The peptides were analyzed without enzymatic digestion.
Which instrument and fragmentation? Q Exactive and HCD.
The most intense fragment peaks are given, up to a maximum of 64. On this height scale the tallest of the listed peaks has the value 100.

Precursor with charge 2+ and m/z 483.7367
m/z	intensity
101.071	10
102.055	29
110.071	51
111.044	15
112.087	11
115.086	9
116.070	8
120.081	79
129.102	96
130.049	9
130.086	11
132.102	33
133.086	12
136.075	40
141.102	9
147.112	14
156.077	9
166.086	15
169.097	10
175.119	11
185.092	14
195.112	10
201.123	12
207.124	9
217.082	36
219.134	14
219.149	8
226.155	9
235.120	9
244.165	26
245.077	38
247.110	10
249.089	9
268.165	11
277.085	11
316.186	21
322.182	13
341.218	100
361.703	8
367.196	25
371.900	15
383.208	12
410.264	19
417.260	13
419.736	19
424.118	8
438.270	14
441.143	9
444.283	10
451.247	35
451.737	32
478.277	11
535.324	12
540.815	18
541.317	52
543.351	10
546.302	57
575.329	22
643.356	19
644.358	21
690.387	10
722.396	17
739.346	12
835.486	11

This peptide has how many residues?
8 residues in total.

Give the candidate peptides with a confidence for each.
{"DEFPHPPK": "secure"}

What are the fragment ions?
102.055 immonium E
110.071 immonium H
120.081 immonium F
129.102 y1-H2O
130.086 y1-NH3
147.112 y1
217.082 a2
226.155 y2-H2O
244.165 y2
245.077 b2
341.218 y3
361.703 y6++
478.277 y4
575.329 y5
722.396 y6